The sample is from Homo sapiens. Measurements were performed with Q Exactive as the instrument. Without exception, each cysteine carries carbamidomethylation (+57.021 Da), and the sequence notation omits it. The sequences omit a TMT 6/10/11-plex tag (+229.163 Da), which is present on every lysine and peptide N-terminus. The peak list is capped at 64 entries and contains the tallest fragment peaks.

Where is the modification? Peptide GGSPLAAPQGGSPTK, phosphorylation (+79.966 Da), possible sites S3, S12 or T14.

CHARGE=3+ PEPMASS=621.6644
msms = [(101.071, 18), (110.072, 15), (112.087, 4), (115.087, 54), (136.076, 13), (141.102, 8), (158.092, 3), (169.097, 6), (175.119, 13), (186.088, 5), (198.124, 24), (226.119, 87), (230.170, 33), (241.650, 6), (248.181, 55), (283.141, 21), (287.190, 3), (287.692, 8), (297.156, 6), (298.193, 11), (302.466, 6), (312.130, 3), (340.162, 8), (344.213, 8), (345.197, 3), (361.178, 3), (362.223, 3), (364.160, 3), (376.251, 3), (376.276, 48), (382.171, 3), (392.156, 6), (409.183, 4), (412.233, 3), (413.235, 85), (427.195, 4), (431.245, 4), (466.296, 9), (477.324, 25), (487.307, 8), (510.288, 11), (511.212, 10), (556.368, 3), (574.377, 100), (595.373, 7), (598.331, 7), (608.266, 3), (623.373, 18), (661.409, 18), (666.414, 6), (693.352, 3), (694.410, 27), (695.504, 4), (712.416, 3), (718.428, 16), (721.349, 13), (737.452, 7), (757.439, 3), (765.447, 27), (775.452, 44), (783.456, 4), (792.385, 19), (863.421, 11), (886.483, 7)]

The site turns out to be S3: GGS[Phospho]PLAAPQGGSPTK. S3, not S12, is consistent with y4 at 661.409, y6 at 775.452 and b6 at 792.385. Ion evidence (y2 at 477.324, y3 at 574.377 and y6 at 775.452) fits S3, not T14.

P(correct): 0.99
What each peak is:
y1 376.276
y2 477.324
y3 574.377
y3++ 287.692
y4 661.409
y5 718.428
y6 775.452
b1 287.190
b2 344.213
b3 511.212
b4 608.266
b5 721.349
b6 792.385
b7 863.421
y3-H2O 556.368
y6-H2O 757.439
y7-NH3 886.483
b3-H3PO4 413.235
b4-H3PO4 510.288
b5-H3PO4 623.373
b6-H3PO4 694.410
b7-H3PO4 765.447
a5 693.352
int(AP-CO) 141.102
int(QG-CO) 158.092
int(AP) 169.097
int(QG) 186.088
int(PQ-CO) 198.124
int(PQ) 226.119
int(PQG) 283.141
int(APQ) 297.156
int(PQGG) 340.162
int(PQGGS) 427.195
Imm-Q 101.071
whole tag 230.170